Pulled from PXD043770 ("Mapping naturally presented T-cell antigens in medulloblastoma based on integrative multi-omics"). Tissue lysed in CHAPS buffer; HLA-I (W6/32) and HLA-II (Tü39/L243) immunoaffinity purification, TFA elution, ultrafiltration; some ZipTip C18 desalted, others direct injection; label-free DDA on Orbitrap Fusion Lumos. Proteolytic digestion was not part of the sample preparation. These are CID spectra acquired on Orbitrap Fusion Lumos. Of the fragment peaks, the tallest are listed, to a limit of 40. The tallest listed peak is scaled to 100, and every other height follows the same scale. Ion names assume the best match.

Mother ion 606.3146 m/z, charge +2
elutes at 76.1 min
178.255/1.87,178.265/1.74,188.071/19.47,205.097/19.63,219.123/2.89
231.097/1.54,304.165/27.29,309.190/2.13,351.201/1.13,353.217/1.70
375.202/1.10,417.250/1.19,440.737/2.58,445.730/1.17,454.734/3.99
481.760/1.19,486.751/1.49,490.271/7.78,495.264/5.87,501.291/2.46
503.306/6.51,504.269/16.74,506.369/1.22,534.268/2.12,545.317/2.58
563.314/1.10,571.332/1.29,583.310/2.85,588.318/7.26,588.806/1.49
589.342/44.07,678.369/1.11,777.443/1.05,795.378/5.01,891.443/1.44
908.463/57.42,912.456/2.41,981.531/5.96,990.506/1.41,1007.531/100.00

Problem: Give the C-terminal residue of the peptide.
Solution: Tryptophan [W].

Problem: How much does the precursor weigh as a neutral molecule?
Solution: The value is 1210.615 Da, the product of (m/z − 1.00728) and 2.

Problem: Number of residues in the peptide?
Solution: It has 9 residues.

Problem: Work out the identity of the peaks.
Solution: 205.097 y(1); 304.165 y(2); 417.250 y(3); 981.531 y(7); 231.097 b(2); 534.268 b(4); 795.378 b(6); 908.463 b(7); 454.734 b(7)++; 1007.531 b(8); 504.269 b(8)++; 891.443 b(7)-NH3; 445.730 b(7)-H2O++; 990.506 b(8)-NH3; 495.264 b(8)-H2O++; 375.202 internal NFI

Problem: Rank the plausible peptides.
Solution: TEFRNFIVW [0.99]

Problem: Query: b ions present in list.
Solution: b2, b4, b6, b7 and b8.

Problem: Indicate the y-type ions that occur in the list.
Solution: y1, y2, y3 and y7.